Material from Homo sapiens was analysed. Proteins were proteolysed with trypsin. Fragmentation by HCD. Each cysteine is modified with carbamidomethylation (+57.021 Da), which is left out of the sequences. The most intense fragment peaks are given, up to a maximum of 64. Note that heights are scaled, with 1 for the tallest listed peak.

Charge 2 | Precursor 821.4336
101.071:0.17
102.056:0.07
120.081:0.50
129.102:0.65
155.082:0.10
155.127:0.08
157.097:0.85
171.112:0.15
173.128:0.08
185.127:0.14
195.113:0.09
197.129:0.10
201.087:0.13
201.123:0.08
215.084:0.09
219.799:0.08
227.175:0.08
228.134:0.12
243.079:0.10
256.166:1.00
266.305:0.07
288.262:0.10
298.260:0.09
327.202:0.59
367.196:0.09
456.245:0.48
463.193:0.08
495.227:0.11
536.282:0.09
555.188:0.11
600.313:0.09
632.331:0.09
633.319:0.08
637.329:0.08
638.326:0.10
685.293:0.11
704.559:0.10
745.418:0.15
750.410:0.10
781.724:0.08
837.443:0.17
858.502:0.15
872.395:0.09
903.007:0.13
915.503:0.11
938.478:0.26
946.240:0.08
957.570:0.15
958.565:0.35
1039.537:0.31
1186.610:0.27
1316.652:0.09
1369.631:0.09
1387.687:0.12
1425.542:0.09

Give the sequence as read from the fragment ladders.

A neutral mass of 1640.853 Da follows from the precursor at m/z 821.4336 with charge 2+.

Starting from water plus a proton (19.018), the y series reads from the C-terminus:
y(n) 536.282: +517.264 = a gap, left open
y(n) 637.329: +101.047 = T
y(n) 750.410: +113.081 = L/I
y(n) 837.443: +87.033 = S
y(n) 938.478: +101.035 = T
y(n) 1039.537: +101.059 = T
y(n) 1186.610: +147.073 = F
Gap between the last y ion and the whole peptide (MH+): 455.25 = a gap, left open

b-ion series, N-terminus onward, starting at 1.007 (a proton):
b(n) 157.097: +156.090 = a gap that could be R, or G + V
b(n) 256.166: +99.069 = V
b(n) 327.202: +71.036 = A
b(n) 456.245: +129.043 = E

Putting the steps together: [156.090]VAEFTTSLT[517.264]. This is not a full sequence. Each L may be isoleucine.

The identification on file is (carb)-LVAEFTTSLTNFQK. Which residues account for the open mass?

- (carb)-L: calculated 156.090, observed 156.090
- NFQK: calculated 517.265, observed 517.264
The whole peptide comes to 1640.841 Da, against 1640.853 measured.

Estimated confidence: 99%
What each peak is: 256.166 = b2, 157.097 = b1, 129.102 = a1, 327.202 = b3, 120.081 = immonium F, 456.245 = b4, 1039.537 = y9, 1186.610 = y10, 938.478 = y8, 101.071 = immonium Q, 837.443 = y7, 171.112 = internal-VA, 201.087 = internal-AE, 750.410 = y6, 536.282 = y4, 173.128 = internal-SL-28, 201.123 = internal-SL, 637.329 = y5, 102.056 = immonium E